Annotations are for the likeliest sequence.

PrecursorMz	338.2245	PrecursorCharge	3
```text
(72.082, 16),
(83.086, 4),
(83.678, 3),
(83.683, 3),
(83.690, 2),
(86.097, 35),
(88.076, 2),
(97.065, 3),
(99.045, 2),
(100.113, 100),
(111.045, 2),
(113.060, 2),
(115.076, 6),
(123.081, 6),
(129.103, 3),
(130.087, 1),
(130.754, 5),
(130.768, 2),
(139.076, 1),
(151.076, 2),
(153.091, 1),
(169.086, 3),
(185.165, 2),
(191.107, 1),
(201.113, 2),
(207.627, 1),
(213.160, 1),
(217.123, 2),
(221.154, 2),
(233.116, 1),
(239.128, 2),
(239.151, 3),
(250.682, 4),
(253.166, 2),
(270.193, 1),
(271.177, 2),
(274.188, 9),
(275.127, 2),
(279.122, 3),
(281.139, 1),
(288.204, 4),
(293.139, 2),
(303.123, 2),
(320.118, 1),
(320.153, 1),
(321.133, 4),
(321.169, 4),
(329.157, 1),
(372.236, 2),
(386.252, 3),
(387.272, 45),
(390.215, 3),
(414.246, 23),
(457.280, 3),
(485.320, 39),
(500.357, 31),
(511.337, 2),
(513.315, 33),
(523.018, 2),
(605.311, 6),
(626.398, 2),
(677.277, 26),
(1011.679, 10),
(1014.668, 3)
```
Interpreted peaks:
387.272,y3
485.320,a5
86.097,imm(L/I)
513.315,b5
500.357,y4
414.246,b4
72.082,imm(V)
250.682,y4++
288.204,y2
386.252,a4
271.177,y2-NH3
185.165,internal-VI-CO
626.398,b6
253.166,b2-NH3
270.193,b2
207.627,b4++
213.160,internal-VI
Top candidate: LRSGVIVRL
Estimated probability: 98%
Mass error: -3.6 ppm | Intensity explained: 49% | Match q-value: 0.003 | Protein: Nuclear pore complex protein Nup205 (NUP205, Q92621) | Protein positions: 1574-1582 | Taxon: Homo sapiens | Neutral mass: 1011.652 Da

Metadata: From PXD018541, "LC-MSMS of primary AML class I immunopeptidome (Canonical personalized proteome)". The sample was obtained from Homo sapiens. Recorded for this sample: material: xenograft tumor from NSG mouse; clinical group: acute myeloid leukemia; extract: MHC class I peptides. No digest: the peptides were measured without adding a protease. Spectra from Q Exactive HF.